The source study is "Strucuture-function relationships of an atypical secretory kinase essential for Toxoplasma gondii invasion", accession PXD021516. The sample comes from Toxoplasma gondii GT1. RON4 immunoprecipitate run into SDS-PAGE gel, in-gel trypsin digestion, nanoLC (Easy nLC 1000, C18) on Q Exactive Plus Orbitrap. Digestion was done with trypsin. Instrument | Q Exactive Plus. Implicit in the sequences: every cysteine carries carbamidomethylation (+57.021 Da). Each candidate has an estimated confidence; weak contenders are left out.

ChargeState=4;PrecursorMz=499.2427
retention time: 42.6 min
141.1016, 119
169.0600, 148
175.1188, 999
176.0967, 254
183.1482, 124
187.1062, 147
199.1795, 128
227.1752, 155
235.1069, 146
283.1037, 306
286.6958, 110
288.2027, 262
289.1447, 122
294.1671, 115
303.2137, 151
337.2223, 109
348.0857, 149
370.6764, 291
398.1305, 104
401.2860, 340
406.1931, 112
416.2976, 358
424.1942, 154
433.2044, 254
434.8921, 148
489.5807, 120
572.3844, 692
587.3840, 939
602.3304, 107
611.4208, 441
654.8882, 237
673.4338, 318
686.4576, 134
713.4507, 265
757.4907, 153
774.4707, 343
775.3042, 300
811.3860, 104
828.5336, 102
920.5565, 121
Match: EGNDLYHEMMTTGVIKR (prob. 90%)
Monoisotopic mass: 1992.9397 Da; Mass error: +1.0 ppm; Share of listed intensity explained: 36%; Cleavages seen: 6 of 16; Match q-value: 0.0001; Residues the ladder does not order: E1-Y6, H7-T11, G13-V14
Matched peaks:
141.1016, 119 = unassigned
169.0600, 148 = b(2)-H2O
175.1188, 999 = y(1)
176.0967, 254 = unassigned
183.1482, 124 = unassigned
187.1062, 147 = unassigned
199.1795, 128 = unassigned
227.1752, 155 = unassigned
235.1069, 146 = unassigned
283.1037, 306 = b(3)-H2O
286.6958, 110 = y(5)²⁺
288.2027, 262 = unassigned
289.1447, 122 = unassigned
294.1671, 115 = unassigned
303.2137, 151 = y(2)
337.2223, 109 = y(6)²⁺
348.0857, 149 = unassigned
370.6764, 291 = unassigned
398.1305, 104 = b(4)-H2O
401.2860, 340 = unassigned
406.1931, 112 = unassigned
416.2976, 358 = y(3)
424.1942, 154 = unassigned
433.2044, 254 = unassigned
434.8921, 148 = y(11)³⁺
489.5807, 120 = unassigned
572.3844, 692 = y(5)
587.3840, 939 = unassigned
602.3304, 107 = unassigned
611.4208, 441 = unassigned
654.8882, 237 = unassigned
673.4338, 318 = y(6)
686.4576, 134 = unassigned
713.4507, 265 = unassigned
757.4907, 153 = unassigned
774.4707, 343 = unassigned
775.3042, 300 = unassigned
811.3860, 104 = unassigned
828.5336, 102 = unassigned
920.5565, 121 = unassigned